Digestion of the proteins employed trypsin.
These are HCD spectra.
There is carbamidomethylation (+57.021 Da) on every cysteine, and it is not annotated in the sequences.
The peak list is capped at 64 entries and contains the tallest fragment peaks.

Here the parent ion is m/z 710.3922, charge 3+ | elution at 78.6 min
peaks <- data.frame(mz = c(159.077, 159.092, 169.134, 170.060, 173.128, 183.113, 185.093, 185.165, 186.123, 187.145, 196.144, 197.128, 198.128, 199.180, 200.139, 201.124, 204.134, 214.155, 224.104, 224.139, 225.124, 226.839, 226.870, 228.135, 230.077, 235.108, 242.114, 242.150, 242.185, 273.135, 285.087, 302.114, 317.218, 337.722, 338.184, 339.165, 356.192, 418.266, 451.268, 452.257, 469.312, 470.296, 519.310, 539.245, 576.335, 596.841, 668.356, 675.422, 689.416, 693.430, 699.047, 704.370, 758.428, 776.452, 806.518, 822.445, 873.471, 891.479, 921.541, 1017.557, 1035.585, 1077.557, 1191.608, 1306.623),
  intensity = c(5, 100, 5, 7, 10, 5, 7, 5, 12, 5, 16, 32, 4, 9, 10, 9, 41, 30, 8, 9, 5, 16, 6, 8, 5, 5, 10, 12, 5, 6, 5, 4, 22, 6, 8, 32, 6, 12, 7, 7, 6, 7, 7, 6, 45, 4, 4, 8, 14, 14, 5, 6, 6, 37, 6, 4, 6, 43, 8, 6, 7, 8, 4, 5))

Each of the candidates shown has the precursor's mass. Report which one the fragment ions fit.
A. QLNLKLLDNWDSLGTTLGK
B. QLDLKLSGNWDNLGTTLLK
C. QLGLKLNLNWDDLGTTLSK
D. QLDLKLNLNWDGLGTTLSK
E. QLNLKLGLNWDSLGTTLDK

(A)

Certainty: secure
Annotated peaks: 159.092: immonium W, 576.335: y6, 891.479: y9, 204.134: y2, 776.452: y8, 339.165: b3-NH3, 214.155: a2, 317.218: y3, 693.430: b6-NH3, 689.416: y7, 242.150: b2, 186.123: y2-H2O, 418.266: y4, 200.139: int(LN-CO), 201.124: y4-NH3 2+, 224.139: b2-H2O, 228.135: int(LN), 921.541: b8-NH3, 338.184: b3-H2O, 1077.557: y10, 519.310: y5, 470.296: int(KLLD), 451.268: b4-H2O, 1035.585: b9-NH3, 469.312: int(LNLK), 806.518: b7-NH3, 873.471: y9-H2O, 356.192: b3, 225.124: b2-NH3, 1306.623: y12, 242.185: int(LK), 230.077: int(DN), 159.077: int(GT), 1191.608: y11, 302.114: int(WD), 668.356: b11-H2O 2+